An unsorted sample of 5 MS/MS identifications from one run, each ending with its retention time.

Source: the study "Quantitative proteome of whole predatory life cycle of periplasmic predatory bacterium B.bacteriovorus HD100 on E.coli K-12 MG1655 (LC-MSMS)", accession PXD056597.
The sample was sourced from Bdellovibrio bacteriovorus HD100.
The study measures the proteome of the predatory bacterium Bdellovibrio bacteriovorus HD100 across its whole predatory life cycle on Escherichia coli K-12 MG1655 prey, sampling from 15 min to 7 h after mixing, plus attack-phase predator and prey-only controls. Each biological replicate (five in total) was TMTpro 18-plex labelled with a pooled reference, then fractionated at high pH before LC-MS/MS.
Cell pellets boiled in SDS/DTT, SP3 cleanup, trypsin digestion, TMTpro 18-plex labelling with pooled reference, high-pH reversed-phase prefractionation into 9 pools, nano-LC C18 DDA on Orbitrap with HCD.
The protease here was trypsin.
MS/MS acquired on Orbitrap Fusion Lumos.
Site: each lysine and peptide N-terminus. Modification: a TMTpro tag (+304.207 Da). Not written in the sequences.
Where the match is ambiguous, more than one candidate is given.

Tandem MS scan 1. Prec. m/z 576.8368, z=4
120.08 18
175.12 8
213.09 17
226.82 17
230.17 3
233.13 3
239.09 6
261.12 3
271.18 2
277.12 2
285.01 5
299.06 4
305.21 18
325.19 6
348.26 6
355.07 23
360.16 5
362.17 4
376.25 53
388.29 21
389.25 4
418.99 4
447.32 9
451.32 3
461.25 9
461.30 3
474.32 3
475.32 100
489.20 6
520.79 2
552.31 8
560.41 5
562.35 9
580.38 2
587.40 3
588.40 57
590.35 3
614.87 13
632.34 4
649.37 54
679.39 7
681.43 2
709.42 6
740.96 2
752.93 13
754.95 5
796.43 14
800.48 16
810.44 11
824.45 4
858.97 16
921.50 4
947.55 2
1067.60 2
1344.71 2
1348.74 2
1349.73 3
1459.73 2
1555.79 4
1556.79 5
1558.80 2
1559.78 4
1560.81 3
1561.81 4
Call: AVLPDFEKFPYTIR (confident, 99%)
Annotation:
immonium F: 120.08
y1: 175.12
int. PD: 213.09
int. PY-CO: 233.13
int. PY: 261.12
y2-NH3: 271.18
int. FE: 277.12
whole tag: 305.21
y5^2+: 325.19
a1: 348.26
int. PDF: 360.16
int. PYT: 362.17
b1: 376.25
y3: 389.25
a2: 447.32
b2: 475.32
int. PDFE: 489.20
y4: 552.31
a3: 560.41
int. EK: 562.35
int. KF: 580.38
b3: 588.40
y7^2+: 614.87
y5-NH3: 632.34
y5: 649.37
y8^2+: 679.39
int. FEK: 709.42
y9^2+: 752.93
b8^2+: 754.95
y6: 796.43
b5: 800.48
y10^2+: 810.44
int. DFEK: 824.45
y11^2+: 858.97
int. PDFEK: 921.50
b6: 947.55
Recorded at 84.7 min

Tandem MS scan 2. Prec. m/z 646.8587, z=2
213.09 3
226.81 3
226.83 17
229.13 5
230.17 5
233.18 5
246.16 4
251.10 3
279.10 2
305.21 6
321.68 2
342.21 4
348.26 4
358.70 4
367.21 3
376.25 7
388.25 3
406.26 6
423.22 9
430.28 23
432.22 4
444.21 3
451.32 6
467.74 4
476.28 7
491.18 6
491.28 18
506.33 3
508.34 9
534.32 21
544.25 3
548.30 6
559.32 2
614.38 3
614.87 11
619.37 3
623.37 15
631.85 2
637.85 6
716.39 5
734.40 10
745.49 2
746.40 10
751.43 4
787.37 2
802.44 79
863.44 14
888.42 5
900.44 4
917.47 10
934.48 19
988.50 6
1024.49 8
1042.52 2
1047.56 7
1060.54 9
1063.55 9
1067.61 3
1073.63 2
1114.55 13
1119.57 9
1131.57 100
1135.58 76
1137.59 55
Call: ADGVSEAIAR (confident, 99%)
Annotation:
y2-NH3: 229.13
y2: 246.16
whole tag: 305.21
y3-NH3: 342.21
a1: 348.26
b1: 376.25
y4: 430.28
b2: 491.28
b3: 548.30
y5: 559.32
parent-H2O^2+: 637.85
b5-H2O: 716.39
b5: 734.40
y8: 802.44
b6: 863.44
y9-NH3: 900.44
y9: 917.47
b7: 934.48
b8: 1047.56
Likely co-fragmented peptide: TQPDYDYQDGK/3 at m/z 646.66, with y1 451.32, y2 508.34, b2 534.32, y3 623.37, b4 746.40, y4 751.43, b6 1024.49
Recorded at 45.1 min

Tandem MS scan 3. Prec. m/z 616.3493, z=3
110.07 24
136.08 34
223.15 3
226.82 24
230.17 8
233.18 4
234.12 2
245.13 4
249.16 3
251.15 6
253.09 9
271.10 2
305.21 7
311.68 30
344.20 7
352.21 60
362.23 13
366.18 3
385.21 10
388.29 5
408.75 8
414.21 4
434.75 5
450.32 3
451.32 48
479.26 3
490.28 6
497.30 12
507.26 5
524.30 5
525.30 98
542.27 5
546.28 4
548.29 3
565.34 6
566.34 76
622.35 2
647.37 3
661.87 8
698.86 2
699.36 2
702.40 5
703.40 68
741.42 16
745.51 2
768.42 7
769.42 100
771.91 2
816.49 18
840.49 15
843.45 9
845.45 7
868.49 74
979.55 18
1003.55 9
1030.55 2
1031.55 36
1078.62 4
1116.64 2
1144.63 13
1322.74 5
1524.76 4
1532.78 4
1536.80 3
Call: GYPFVYLHDK (confident, 99%)
Annotation:
immonium H: 110.07
immonium Y: 136.08
int. LH-CO: 223.15
int. PF: 245.13
int. LH: 251.15
int. HD: 253.09
whole tag: 305.21
int. PFV: 344.20
y3^2+: 352.21
b1: 362.23
int. LHD: 366.18
y4^2+: 408.75
int. YLH: 414.21
y1: 451.32
y5^2+: 490.28
a2: 497.30
int. YPFV: 507.26
b2: 525.30
y2: 566.34
b3: 622.35
y8^2+: 661.87
b9^2+: 698.86
b9^2+ isotope: 699.36
y3: 703.40
a4: 741.42
b4: 769.42
y4: 816.49
a5: 840.49
b5: 868.49
y5: 979.55
a6: 1003.55
b6: 1031.55
y6: 1078.62
a7: 1116.64
b7: 1144.63
y8: 1322.74
Recorded at 71.0 min

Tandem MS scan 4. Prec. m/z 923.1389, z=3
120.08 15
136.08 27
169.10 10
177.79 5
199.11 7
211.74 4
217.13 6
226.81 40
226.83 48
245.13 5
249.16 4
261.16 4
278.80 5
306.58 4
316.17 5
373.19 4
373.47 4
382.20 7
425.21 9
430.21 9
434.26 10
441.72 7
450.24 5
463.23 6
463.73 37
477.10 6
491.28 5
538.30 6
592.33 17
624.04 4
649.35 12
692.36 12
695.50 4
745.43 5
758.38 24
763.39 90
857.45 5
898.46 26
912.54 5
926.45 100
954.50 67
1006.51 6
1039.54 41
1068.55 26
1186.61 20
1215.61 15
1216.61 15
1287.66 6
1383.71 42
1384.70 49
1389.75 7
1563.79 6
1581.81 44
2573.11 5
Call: EGTGNYIFPTPAFNPVGYIYSR (confident, 99%)
Annotation:
immonium F: 120.08
immonium Y: 136.08
int. PA: 169.10
int. PT: 199.11
y2-NH3: 245.13
int. PAF: 316.17
y3: 425.21
int. PAFN: 430.21
b1: 434.26
b2: 491.28
y4: 538.30
b3: 592.33
b4: 649.35
y12^2+: 692.36
y6: 758.38
b5: 763.39
y7: 857.45
a6: 898.46
b6: 926.45
y8: 954.50
b7: 1039.54
y9: 1068.55
b8: 1186.61
y10: 1215.61
y10 isotope: 1216.61
y12: 1383.71
b10: 1384.70
y14-H2O: 1563.79
y14: 1581.81
Recorded at 89.5 min

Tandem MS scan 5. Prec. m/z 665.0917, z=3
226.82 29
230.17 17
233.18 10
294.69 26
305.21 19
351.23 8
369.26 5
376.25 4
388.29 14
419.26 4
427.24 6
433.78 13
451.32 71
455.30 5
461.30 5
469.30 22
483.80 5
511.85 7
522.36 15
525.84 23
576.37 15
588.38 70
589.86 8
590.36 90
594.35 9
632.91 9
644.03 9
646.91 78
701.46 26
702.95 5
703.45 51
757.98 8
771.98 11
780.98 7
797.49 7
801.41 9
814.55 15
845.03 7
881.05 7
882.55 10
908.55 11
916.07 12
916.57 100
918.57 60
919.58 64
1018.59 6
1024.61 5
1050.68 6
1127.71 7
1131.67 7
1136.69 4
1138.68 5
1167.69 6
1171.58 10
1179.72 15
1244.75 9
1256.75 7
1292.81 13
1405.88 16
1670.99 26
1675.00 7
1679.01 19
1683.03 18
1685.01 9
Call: KEALELLHK (confident, 99%)
Annotation:
y2^2+: 294.69
whole tag: 305.21
y3^2+: 351.23
b1^2+: 369.26
b2^2+: 433.78
y1: 451.32
b3^2+: 469.30
b4^2+: 525.84
y2: 588.38
b5^2+: 590.36
b6^2+: 646.91
y3: 701.46
b7^2+: 703.45
b8^2+: 771.98
y4: 814.55
b4: 1050.68
y7: 1127.71
b5: 1179.72
y8: 1256.75
b6: 1292.81
b7: 1405.88
Recorded at 65.5 min